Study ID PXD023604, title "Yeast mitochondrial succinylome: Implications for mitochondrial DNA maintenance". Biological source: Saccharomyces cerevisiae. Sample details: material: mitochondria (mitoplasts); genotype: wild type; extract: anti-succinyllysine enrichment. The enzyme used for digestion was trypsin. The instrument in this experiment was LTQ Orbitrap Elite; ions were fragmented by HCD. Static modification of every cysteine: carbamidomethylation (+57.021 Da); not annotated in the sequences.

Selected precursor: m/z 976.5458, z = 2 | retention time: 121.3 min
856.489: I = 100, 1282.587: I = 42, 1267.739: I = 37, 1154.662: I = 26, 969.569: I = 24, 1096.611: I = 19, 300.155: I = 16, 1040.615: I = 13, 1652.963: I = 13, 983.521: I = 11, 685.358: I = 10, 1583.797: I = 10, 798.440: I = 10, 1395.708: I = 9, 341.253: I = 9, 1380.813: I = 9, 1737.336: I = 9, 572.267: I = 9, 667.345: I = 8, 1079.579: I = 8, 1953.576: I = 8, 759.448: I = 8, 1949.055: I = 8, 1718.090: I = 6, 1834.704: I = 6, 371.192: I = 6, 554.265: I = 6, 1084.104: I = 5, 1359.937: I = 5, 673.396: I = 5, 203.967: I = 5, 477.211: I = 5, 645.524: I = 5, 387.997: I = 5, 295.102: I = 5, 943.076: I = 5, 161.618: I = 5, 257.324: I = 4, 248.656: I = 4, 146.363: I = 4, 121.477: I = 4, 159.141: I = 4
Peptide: AK[+100.0160]ANSIINAIPGNNILTK
Confidence: 0.99
Modifications: succinylation on K2 | Molecular formula: C85H146N24O28 | Calculated monoisotopic mass: 1951.0738 Da | Share of listed intensity explained: 65% | Precursor neutral mass: 1951.077 Da | Residues whose order the peaks leave open: A1-K2, N4-S5, G12-K18
Interpreted peaks: 759.45: y7 | 856.49: y8 | 969.57: y9 | 1040.62: y10 | 1154.66: y11 | 1267.74: y12 | 1380.81: y13 | 1652.96: y16 | 300.16: b2 | 371.19: b3 | 572.27: b5 | 685.36: b6 | 798.44: b7 | 983.52: b9 | 1096.61: b10 | 554.27: b5-H2O | 667.35: b6-H2O | 1079.58: b10-NH3